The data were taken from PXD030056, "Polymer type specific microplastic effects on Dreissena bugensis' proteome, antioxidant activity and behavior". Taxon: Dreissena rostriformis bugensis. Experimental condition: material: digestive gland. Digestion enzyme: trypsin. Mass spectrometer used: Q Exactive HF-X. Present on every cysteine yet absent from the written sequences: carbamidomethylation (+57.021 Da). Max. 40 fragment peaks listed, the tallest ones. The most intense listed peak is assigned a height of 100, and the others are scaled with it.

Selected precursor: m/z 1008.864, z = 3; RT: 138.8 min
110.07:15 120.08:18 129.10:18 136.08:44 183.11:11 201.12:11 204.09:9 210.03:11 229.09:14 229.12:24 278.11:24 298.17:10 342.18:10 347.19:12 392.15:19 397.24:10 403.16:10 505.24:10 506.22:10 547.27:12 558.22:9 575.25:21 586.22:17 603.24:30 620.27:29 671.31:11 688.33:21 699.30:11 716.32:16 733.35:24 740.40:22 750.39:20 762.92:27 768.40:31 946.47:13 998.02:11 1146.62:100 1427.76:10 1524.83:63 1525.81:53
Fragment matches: 110.07 is immonium H | 120.08 is immonium F | 129.10 is y1-H2O | 136.08 is immonium Y | 201.12 is a2 | 229.09 is internal NN | 229.12 is b2 | 278.11 is internal YN | 298.17 is internal PTV | 342.18 is internal NNI | 347.19 is y3 | 392.15 is internal YNN | 397.24 is internal PTVV | 505.24 is internal YNNI | 506.22 is b4 | 547.27 is y5 | 603.24 is b5-NH3 | 620.27 is b5 | 716.32 is b6-NH3 | 733.35 is b6 | 762.92 is y15++ | 1146.62 is y22++ | 1427.76 is y14 | 1524.83 is y15
Best candidate: LDYNNIPTVVFSHPPIGTIGLTQAEAEK (fairly high, 90%)
Mods: none; Elemental formula: C137H214N34O43; Share of listed intensity explained: 67%; Cleavages seen: 8 of 27